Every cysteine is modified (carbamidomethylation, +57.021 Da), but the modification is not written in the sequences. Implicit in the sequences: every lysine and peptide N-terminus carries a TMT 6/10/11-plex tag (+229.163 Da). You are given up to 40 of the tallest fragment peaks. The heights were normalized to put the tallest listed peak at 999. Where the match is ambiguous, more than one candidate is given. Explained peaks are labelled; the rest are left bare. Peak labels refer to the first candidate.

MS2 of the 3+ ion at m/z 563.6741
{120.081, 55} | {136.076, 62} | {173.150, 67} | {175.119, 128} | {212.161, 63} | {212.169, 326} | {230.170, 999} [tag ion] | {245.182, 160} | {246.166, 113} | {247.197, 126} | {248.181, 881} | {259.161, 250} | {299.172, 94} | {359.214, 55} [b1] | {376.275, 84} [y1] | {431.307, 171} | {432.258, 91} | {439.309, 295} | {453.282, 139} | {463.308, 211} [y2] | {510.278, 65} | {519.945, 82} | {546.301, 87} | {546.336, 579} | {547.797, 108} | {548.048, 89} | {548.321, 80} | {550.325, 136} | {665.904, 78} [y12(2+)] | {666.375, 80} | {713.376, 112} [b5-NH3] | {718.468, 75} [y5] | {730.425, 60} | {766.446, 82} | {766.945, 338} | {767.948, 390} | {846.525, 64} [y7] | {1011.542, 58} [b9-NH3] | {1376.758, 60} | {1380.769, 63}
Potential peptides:
* EGGRTIGAGVVSK, probability 90%
PTMs: only the fixed ones
Chemical formula: C67[13C]8H131N19[15N]2O22
Calculated mass: 1687.9987 Da
Precursor error: +1.1 ppm
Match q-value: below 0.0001
Source protein: Elongation factor Tu (tuf, P33171)
Protein's organism: Synechococcus elongatus
Order not fixed by the main ion series: G2-I6, G7-A8, G9-V11

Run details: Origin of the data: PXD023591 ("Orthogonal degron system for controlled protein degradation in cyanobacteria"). The material is from Synechococcus elongatus PCC 7942 = FACHB-805. The sample: strain: PCC 7942; method: TMT labelling, nanoLC-MS/MS Q Exactive HF-X, HCD DDA; mixed conditions: uninduced, 2 h induced, 4 h induced degron system (3 replicates each). The proteins were cleaved with trypsin.